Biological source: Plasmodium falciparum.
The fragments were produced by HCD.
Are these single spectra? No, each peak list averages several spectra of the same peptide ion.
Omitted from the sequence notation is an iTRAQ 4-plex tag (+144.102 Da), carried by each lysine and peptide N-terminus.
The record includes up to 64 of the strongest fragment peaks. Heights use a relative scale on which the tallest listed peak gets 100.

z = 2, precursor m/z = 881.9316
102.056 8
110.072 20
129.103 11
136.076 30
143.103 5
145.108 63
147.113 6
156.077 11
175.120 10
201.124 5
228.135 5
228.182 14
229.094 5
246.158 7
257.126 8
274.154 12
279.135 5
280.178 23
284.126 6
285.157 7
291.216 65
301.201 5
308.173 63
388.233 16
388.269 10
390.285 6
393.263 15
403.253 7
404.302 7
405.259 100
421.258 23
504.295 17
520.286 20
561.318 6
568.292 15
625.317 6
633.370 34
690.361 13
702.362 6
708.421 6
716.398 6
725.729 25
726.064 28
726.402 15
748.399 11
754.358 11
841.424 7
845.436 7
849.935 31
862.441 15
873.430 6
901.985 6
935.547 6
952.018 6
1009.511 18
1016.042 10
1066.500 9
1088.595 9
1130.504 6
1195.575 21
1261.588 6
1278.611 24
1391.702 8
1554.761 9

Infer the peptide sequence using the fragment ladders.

At charge 2+, a precursor m/z of 881.9316 gives a neutral mass of 1761.849 Da.

y ladder, starting at 19.018 for water plus a proton, read from the C-terminus:
y1 291.216: +272.198 = K(+144.10)
y2 405.259: +114.043 = N
y3 520.286: +115.027 = D
y4 633.370: +113.084 = L/I
y5 748.399: +115.029 = D
y6 862.441: +114.042 = N
y7 1009.511: +147.070 = F
y 1195.575: +186.064 = possibly W, or A + D, or E + G (order not shown)
The last y ion falls 567.28 short of MH+, which corresponds to an open gap

Reading from the N-terminal end, the b series starts at a proton (1.007):
b1 308.173: +307.166 = Y with the terminal +144.10
b2 421.258: +113.085 = L/I
b3 568.292: +147.034 = M(+15.99)
b4 625.317: +57.025 = G
b5 754.358: +129.041 = E
b 1130.504: +376.146 = an open gap

The matched sequence, YIM[+15.9949]GEFNDLDNK, has a theoretical mass of 1761.849 Da. The masses do not tell L from I, so that choice is not read from the ladders.

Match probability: 0.99
Fragment matches: 102.056 = Imm-E; 136.076 = Imm-Y; 145.108 = tag ion; 280.178 = a(1); 291.216 = y(1); 308.173 = b(1); 388.233 = y(2)-NH3; 393.263 = a(2); 405.259 = y(2); 421.258 = b(2); 504.295 = b(3)-CH4SO; 520.286 = y(3); 561.318 = b(4)-CH4SO; 568.292 = b(3); 625.317 = b(4); 633.370 = y(4); 690.361 = b(5)-CH4SO; 748.399 = y(5); 754.358 = b(5); 849.935 = parent-CH4SO++; 862.441 = y(6); 1009.511 = y(7); 1066.500 = b(8)-CH4SO; 1130.504 = b(8); 1195.575 = y(9); 1278.611 = y(10)-CH4SO; 1391.702 = y(11)-CH4SO